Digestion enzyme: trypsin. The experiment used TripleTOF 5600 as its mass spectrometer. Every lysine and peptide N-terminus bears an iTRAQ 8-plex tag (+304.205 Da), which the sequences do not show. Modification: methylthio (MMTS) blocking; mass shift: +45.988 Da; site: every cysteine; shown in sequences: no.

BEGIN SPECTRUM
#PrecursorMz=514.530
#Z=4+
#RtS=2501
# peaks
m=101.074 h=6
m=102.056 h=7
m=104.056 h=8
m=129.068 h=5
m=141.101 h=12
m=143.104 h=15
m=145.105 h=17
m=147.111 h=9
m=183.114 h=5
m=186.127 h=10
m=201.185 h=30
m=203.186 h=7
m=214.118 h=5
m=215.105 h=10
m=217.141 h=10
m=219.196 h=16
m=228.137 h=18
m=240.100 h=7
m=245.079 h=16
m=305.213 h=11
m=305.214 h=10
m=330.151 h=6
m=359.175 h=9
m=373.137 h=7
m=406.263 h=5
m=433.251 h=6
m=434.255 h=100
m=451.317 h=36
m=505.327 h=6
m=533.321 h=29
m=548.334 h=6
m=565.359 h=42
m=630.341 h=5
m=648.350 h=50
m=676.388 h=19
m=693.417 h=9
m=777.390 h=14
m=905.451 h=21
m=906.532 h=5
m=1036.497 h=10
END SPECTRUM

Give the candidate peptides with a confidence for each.
1) EVDEQMLNVQNK, 0.99

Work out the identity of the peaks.
434.255 is b1 | 648.350 is b3 | 565.359 is y2 | 451.317 is y1 | 533.321 is b2 | 905.451 is b5 | 676.388 is y3-NH3 | 245.079 is internal-DE | 777.390 is b4 | 305.213 is tag ion | 1036.497 is b6 | 359.175 is internal-MLN | 693.417 is y3 | 373.137 is internal-DEQ | 102.056 is imm E | 505.327 is a2 | 548.334 is y2-NH3 | 906.532 is y5 | 406.263 is a1 | 214.118 is internal-NV | 630.341 is b3-H2O

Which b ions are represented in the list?
b1, b2, b3, b4, b5 and b6.

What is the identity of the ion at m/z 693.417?
The peak at m/z 693.417 comes from y3, that is, the last 3 residues (QNK), charge 1+.

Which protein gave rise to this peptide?
Tubulin beta-4B chain (TUBB4B, P68371), residues 325 to 336 (not unique: other genes encoding it, 3).